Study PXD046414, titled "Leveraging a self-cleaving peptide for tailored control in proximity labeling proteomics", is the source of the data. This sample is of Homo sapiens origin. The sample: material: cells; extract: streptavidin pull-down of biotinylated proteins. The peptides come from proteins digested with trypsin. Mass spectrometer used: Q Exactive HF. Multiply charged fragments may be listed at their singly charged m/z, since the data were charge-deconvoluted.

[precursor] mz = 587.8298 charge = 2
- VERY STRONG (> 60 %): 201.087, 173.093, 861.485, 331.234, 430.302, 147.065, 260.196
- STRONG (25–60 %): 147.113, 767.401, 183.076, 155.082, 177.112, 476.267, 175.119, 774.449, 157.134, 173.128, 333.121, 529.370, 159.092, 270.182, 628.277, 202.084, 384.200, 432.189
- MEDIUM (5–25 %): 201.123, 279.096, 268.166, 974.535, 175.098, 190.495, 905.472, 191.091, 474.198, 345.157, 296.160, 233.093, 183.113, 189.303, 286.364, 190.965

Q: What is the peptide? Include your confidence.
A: EAISNMVVALK
Certainty: secure, 99%
Could also be: none found

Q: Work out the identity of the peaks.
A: 147.113 (y1 +K) | 260.196 (y2 +L) | 331.234 (y3 +A) | 430.302 (y4 +V) | 529.370 (y5 +V) | 774.449 (y7 +NM) | 861.485 (y8 +S) | 201.087 (b2 +EA) | 183.076 (b2-18) | 296.160 (b3-18) | 628.277 (b6-18) | 173.093 (a2) | 173.128 (int(IS-28)) | 183.113 (int(IS-18)) | 201.123 (int(IS)) | 202.084 (int(SN)) | 270.182 (int(VVA)) | 333.121 (int(SNM)) | 345.157 (int(NMV)) | 432.189 (int(SNMV))

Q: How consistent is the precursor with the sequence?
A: +2.0 ppm, based on a calculated m/z of 587.8286.

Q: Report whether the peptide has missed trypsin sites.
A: Missed cleavages: none.